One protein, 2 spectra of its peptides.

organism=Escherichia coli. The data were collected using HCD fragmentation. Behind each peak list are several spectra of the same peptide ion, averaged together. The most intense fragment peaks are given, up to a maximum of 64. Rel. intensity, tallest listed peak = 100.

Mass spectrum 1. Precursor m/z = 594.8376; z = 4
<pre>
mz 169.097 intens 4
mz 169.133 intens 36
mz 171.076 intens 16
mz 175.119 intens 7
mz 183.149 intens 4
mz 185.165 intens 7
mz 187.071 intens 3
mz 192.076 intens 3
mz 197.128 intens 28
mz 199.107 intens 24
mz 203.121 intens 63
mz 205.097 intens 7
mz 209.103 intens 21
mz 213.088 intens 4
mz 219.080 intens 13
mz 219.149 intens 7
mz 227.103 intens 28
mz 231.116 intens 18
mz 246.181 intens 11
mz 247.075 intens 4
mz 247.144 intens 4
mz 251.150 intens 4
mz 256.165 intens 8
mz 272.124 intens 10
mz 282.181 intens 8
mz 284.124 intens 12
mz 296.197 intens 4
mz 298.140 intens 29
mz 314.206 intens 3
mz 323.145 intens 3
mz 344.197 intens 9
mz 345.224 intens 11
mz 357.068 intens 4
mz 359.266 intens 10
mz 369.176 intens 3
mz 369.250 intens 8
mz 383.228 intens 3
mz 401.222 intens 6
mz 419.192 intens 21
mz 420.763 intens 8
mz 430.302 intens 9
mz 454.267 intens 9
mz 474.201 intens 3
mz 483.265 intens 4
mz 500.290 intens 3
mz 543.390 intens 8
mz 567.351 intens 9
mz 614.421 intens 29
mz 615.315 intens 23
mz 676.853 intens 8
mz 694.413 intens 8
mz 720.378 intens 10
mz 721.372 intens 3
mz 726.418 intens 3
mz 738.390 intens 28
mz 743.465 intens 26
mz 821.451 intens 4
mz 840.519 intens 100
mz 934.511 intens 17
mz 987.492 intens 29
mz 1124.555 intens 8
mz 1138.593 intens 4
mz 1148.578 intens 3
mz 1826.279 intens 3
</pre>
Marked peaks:
246.18  y2
359.27  y3
430.30  y4
543.39  y5
614.42  y6
743.47  y7
840.52  y8
420.76  y8++
209.10  b2
323.15  b3
738.39  b7
934.51  b9
1138.59  b11
676.85  b13++
720.38  b7-H2O
256.17  int ALA
272.12  int GVD
282.18  int ALP
298.14  int PEA
344.20  int PVF
369.25  int ALAL
401.22  int PVFG
419.19  int FGVD
500.29  int PVFGV
615.32  int PVFGVD
721.37  b7-H2O M+1
Proposed peptide: AHNKSSIPVFGVDALPEALALVK
Confidence in the match: 99%
Other contenders: none found

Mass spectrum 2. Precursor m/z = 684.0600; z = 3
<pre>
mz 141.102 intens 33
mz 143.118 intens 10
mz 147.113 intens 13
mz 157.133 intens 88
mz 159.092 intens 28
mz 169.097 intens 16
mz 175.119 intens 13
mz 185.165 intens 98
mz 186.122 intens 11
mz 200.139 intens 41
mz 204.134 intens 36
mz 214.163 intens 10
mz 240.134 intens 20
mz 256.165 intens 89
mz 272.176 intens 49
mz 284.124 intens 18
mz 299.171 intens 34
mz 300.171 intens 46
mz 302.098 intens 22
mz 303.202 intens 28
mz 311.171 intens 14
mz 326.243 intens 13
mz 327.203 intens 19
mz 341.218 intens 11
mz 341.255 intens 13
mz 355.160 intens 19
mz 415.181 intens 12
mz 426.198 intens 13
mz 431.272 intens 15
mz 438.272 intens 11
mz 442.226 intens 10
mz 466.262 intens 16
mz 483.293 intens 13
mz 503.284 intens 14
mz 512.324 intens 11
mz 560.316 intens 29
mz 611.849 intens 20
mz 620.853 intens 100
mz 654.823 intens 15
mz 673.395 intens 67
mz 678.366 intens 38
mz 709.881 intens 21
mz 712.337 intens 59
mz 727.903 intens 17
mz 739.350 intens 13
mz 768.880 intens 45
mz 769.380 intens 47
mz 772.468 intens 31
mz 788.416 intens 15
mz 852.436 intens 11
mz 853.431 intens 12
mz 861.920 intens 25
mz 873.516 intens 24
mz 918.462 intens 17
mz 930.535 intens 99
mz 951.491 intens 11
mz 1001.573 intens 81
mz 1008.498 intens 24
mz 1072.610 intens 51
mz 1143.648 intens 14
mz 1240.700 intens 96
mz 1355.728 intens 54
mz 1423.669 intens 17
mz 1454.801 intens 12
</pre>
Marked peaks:
431.27  y4
560.32  y5
673.40  y6
772.47  y7
873.52  y8
930.54  y9
1001.57  y10
1072.61  y11
1143.65  y12
1240.70  y13
620.85  y13++
1355.73  y14
678.37  y14++
1454.80  y15
727.90  y15++
256.17  b3
483.29  b5
611.85  y13-H2O++
466.26  b5-NH3
157.13  a2
141.10  int PA-CO
169.10  int PA
200.14  int KA
240.13  int PAA
284.12  int DPA
299.17  int AIN
311.17  int PAAA
327.20  int NLV
341.22  int INL
355.16  int DPAA
442.23  int NLVD
Proposed peptide: ALAINLVDPAAAGTVIEKARG
Confidence in the match: 99%
Other contenders: none found

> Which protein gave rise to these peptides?
D-galactose/methyl-galactoside binding periplasmic protein MglB (mglB, P0AEE5).

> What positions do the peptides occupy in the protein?
ALAINLVDPAAAGTVIEKARG (85-105), AHNKSSIPVFGVDALPEALALVK (247-269).

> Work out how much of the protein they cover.
In residues: 44 of 332, or 13%.